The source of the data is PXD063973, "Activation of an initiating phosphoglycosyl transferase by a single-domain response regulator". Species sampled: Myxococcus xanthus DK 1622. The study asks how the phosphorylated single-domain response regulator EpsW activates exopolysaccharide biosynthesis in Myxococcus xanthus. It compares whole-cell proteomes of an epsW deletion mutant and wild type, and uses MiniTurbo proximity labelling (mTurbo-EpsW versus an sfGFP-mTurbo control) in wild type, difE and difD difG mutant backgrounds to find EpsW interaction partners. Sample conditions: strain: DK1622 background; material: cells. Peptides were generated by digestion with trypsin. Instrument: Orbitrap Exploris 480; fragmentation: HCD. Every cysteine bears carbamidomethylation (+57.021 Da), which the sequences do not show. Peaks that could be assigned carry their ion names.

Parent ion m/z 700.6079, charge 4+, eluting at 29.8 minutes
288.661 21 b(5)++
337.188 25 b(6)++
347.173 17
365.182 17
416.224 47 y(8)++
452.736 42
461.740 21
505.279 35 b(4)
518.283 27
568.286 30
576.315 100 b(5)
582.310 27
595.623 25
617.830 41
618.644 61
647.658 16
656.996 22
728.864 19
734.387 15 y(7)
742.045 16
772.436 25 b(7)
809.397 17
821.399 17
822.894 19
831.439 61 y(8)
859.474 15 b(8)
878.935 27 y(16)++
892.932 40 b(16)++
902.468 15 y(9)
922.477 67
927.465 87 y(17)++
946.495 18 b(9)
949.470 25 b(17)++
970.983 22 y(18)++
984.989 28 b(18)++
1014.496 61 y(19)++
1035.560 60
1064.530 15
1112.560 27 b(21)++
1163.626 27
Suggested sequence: KYNVAPVSSPIEVQYAIAPGTAMVQK and a calcium ion in place of two protons (+37.947 Da), position not fixed by the fragments
Chance of being right: 40%
Alternatives: another sequence or form, 60%